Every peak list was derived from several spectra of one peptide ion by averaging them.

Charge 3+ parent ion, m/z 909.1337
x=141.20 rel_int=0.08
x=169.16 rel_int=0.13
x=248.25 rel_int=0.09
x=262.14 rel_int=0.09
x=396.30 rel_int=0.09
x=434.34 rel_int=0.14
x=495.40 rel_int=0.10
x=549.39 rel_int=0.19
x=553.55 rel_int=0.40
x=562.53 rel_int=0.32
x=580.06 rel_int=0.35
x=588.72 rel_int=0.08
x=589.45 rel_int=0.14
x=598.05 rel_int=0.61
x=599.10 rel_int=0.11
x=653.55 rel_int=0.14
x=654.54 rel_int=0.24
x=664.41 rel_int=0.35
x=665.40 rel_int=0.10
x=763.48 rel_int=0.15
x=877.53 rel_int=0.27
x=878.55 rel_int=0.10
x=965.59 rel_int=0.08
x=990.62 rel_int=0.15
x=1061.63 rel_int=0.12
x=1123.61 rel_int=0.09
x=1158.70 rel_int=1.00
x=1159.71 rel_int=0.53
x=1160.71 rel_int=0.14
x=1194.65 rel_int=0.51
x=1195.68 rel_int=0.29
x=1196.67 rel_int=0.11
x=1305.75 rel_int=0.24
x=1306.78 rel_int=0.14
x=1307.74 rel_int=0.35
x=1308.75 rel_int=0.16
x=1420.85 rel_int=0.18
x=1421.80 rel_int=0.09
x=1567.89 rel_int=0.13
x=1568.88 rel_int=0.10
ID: RLYQM[+15.9949]QETGALLFPAINVN[+0.9840]DSVTK
Match confidence: almost certain, 98%
Mods: oxidation on M5 and deamidation on N19; Chemical formula: C120H193N31O39S; Theoretical neutral mass: 2724.3793 Da; Matched intensity: 88%
Peak labels: y2 at 248.25 | y4 at 434.34 | y5 at 549.39 | b9-H2O^2 at 553.55 | b9^2 at 562.53 | y11^2 at 580.06 | b10^2 at 598.05 | y12^2 at 653.55 | b11^2 at 654.54 | y6 at 664.41 | y6+i at 665.40 | y7 at 763.48 | y8 at 877.53 | y8+i at 878.55 | b7 at 965.59 | y9 at 990.62 | y10 at 1061.63 | b9 at 1123.61 | y11 at 1158.70 | y11+i at 1159.71 | b10 at 1194.65 | b10+i at 1195.68 | y12 at 1305.75 | y12+i at 1306.78 | b11 at 1307.74 | b11+i at 1308.75 | b12 at 1420.85 | b12+i at 1421.80 | b13 at 1567.89 | b13+i at 1568.88

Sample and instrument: Taxon: Zea mays. The peptide ions were fragmented by HCD. MS2 resolution: low (0.5 m/z tolerance).